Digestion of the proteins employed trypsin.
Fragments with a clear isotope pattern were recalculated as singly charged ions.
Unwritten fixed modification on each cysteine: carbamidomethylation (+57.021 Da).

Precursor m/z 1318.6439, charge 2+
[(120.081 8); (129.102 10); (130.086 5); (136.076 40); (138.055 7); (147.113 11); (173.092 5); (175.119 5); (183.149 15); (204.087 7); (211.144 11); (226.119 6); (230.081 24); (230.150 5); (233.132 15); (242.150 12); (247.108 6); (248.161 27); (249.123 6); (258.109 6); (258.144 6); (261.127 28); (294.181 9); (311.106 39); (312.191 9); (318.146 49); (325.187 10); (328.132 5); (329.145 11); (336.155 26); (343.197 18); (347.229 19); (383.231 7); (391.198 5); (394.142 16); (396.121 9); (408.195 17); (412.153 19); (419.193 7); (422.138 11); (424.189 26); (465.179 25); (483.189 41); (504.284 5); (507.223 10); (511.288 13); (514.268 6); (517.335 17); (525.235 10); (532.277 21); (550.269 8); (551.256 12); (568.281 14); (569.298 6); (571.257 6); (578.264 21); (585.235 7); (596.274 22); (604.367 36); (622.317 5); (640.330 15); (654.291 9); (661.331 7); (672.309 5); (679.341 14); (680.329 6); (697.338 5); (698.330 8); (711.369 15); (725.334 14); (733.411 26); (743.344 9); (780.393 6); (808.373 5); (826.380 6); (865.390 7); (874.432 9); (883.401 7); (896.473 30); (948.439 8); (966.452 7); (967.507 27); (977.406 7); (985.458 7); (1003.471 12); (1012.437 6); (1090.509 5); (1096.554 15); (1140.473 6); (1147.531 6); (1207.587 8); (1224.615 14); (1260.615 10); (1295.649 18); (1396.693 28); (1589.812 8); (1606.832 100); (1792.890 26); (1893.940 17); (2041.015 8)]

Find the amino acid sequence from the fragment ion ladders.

Precursor neutral mass is 2635.273 Da (m/z 1318.6439, charge state 2+).

y ions, from the C-terminus, starting at water plus a proton (19.018):
y1 147.113: +128.095 = K
y2 248.161: +101.048 = T
y3 347.229: +99.068 = V
y5 517.335: +170.106 = a gap that fits A + V, or G + L/I (order open)
y6 604.367: +87.032 = S
y7 733.411: +129.044 = E
y8 896.473: +163.062 = Y
y9 967.507: +71.034 = A
y10 1096.554: +129.047 = E
y11 1224.615: +128.061 = Q
y12 1295.649: +71.034 = A
y13 1396.693: +101.044 = T
y15 1606.832: +210.139 = a gap that fits L/I + P (order open)
y17 1792.890: +186.058 = a gap that fits A + D, or E + G (order open)
y18 1893.940: +101.050 = T
y19 2041.015: +147.075 = F
From the final y ion to the whole peptide (MH+): 595.27 = a gap, left open

b ladder, read from the N-terminal end, beginning with a proton (1.007):
b2 173.092: +172.085 = a gap that fits A + T (order open)
b3 336.155: +163.063 = Y
b4 483.189: +147.034 = M(+15.99)
b5 596.274: +113.085 = L/I
b6 743.344: +147.070 = F

That gives [172.085 Da]YM(ox)LFT[186.058 Da][210.139 Da]TAQEAYES[170.106 Da]VTK; these steps do not settle the rest. Mass does not tell L from I, so L stands for either.

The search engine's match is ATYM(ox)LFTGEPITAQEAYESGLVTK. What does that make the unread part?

172.085 = AT (calculated 172.085)
186.058 = GE (calculated 186.064)
210.139 = PI (calculated 210.137)
170.106 = GL (calculated 170.106)
Whole peptide: calculated 2635.273 Da, measured 2635.273.

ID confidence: 99%
Assigned peaks:
120.081  imm. F
129.102  y1-H2O
130.086  y1-NH3
136.076  imm. Y
147.113  y1
173.092  b2
183.149  internal PI-CO
211.144  internal PI
230.150  y2-H2O
233.132  internal M(ox)L-CO
248.161  y2
249.123  internal FT
258.109  internal QE
258.144  internal SGL
261.127  internal M(ox)L
294.181  internal PIT-H2O
311.106  internal YM(ox)
312.191  internal PIT
318.146  b3-H2O
329.145  internal AQE
336.155  b3
347.229  y3
383.231  internal PITA
394.142  internal TYM(ox)-H2O
408.195  internal M(ox)LF
412.153  internal TYM(ox)
419.193  b4-CH4SO
424.189  internal YM(ox)L
465.179  b4-H2O
483.189  b4
511.288  internal PITAQ
517.335  y5
525.235  internal TYM(ox)L
532.277  b5-CH4SO
568.281  a5
571.257  internal YM(ox)LF
578.264  b5-H2O
596.274  b5
604.367  y6
640.330  internal PITAQE
679.341  b6-CH4SO
725.334  b6-H2O
733.411  y7
743.344  b6
780.393  b7-CH4SO
826.380  b7-H2O
883.401  b8-H2O
896.473  y8
966.452  b9-CH4SO
967.507  y9
1012.437  b9-H2O
1096.554  y10
1207.587  y11-NH3
1224.615  y11
1295.649  y12
1396.693  y13
1589.812  y15-NH3
1606.832  y15
1792.890  y17
1893.940  y18
2041.015  y19